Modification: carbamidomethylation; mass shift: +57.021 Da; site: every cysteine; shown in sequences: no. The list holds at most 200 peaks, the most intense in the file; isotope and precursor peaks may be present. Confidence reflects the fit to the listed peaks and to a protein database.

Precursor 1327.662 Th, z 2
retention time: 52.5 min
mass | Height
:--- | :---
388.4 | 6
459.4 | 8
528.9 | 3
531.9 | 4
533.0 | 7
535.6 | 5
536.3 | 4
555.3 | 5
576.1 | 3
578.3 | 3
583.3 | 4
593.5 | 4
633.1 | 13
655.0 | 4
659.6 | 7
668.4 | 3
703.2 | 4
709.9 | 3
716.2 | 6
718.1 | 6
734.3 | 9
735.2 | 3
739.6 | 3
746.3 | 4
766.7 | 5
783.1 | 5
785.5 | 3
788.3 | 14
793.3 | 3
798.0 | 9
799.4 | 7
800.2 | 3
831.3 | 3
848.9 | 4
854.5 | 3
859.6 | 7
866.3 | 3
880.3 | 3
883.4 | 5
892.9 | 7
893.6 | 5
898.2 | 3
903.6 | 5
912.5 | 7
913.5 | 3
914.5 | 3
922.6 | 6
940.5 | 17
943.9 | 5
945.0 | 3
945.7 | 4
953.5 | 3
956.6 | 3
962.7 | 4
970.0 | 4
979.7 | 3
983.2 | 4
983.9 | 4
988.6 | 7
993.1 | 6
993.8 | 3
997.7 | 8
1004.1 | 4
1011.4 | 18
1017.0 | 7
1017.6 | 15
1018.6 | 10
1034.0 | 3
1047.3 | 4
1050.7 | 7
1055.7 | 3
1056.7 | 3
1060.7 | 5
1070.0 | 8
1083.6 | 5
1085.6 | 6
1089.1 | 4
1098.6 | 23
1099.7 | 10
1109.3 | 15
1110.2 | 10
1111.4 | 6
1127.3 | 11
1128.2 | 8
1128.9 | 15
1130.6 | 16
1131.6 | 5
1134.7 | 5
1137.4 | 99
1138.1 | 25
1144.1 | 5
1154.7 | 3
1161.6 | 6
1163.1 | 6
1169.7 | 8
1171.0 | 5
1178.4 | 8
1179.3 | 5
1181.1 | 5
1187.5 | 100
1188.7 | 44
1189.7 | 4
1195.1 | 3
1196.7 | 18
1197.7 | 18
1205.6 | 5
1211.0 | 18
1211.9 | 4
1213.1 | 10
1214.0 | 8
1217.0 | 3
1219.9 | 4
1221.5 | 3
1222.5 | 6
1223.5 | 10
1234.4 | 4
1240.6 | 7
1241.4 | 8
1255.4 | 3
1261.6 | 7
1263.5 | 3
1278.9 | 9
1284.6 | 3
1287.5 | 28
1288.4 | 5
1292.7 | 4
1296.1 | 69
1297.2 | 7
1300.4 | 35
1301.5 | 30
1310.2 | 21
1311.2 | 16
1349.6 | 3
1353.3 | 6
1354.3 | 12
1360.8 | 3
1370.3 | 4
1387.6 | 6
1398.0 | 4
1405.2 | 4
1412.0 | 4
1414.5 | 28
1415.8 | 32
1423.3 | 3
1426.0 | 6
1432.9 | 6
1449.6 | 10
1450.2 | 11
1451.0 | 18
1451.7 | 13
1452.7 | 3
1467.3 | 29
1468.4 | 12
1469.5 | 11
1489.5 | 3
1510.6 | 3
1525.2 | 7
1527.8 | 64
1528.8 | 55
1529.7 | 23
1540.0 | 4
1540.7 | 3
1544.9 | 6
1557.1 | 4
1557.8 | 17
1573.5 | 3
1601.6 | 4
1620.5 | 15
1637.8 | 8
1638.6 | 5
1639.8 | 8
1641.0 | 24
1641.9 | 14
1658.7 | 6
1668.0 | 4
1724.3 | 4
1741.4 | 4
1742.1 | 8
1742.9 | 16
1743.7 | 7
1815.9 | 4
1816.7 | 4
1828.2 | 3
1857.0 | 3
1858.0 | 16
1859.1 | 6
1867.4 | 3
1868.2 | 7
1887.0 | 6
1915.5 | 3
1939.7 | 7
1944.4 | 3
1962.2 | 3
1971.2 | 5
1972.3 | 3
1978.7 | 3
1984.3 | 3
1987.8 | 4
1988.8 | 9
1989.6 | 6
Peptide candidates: {"FSM[Oxidation]PGMMDTILNLGLNDETVAGIAK": "60%", "FSMPGMM[Oxidation]DTILNLGLNDETVAGIAK": "15%", "FSMPGM[Oxidation]MDTILNLGLNDETVAGIAK": "15%"}
The peaks do not settle the modification site.
Fragment ions for the leading candidate:
ion	m/z
y(8)	788.3
y(10)	1017.6
y(11)	1130.6
y(12)	1187.5
y(13)	1300.4
y(14)	1414.5
y(15)	1527.8
y(16)	1641.0
y(19)	1987.8
y(22)++	1137.4
b(7)	798.0
b(10)	1127.3
b(12)	1354.3
b(13)	1467.3
b(15)	1637.8
b(10)-H2O	1109.3
b(13)-H2O	1449.6
b(15)-NH3	1620.5
b(18)-NH3	1978.7
y(10) 13C	1018.6
b(10)-H2O 13C	1110.2
b(10) 13C	1128.2
y(11) 13C	1131.6
y(12) 13C	1188.7
y(13) 13C	1301.5
b(13) 13C	1468.4
y(15) 13C	1528.8
y(16) 13C	1641.9

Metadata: Species listed for the study: Acetobacterium wieringae and Anaerotignum neopropionicum DSM 3847. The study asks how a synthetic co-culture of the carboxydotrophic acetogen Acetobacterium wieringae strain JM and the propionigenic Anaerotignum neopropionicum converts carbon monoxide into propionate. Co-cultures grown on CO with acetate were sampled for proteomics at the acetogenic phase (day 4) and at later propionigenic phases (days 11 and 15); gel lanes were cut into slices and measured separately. Recorded for this sample: strain: Acetobacterium wieringae strain JM + Anaerotignum neopropionicum DSM 3847; material: cell pellet; treatment: carbon monoxide with 20 mM acetate; medium: basal medium with 1 mM formate, 0.1 g/L yeast extract, 20 mM acetate, CO/N2/CO2 (50:30:20) headspace; time: day 4; extract: SDS lysate, in-gel trypsin digest; fraction: gel slice 1. The proteins had been digested by trypsin. MS/MS on LTQ Orbitrap, fragmentation by CID. Fragment m/z values are accurate only to about 0.5.